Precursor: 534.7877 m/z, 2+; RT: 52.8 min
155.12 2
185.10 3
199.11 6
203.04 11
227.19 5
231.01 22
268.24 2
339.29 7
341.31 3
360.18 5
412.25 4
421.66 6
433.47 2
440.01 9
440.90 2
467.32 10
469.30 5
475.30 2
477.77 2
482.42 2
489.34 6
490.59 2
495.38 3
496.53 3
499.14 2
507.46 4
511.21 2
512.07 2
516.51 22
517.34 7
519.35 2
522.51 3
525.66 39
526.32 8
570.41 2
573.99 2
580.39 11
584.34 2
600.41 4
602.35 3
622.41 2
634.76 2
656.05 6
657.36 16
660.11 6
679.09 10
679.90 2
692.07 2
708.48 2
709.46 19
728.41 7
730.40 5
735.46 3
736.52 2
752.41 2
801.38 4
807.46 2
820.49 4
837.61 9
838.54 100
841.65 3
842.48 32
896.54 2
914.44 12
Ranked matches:
1. TEEELQALK[+8.0142]: secure
Formula: C39[13C]6H77N9[15N]2O18 | Intensity explained: 54% | Backbone bonds with an ion: 7 of 8 | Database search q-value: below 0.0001 | Source protein: Methionine aminopeptidase (map, P0A078) | Stretches of unproven order: T1-E2
Marked peaks: 155.12 y1; 268.24 y2; 339.29 y3; 467.32 y4; 580.39 y5; 709.46 y6; 838.54 y7; 231.01 b2; 360.18 b3; 489.34 b4; 602.35 b5; 730.40 b6; 801.38 b7; 914.44 b8; 820.49 y7-18; 584.34 b5-18; 896.54 b8-18; 203.04 a2; 525.66 parent-18^2

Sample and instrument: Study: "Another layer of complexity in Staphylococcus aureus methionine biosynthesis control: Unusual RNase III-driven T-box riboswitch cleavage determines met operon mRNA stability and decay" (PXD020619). Taxonomy: Staphylococcus aureus subsp. aureus str. Newman. The peptides result from digestion with trypsin. Fragmentation used: CID. Fragment masses are of low resolution, good to about 0.5 m/z.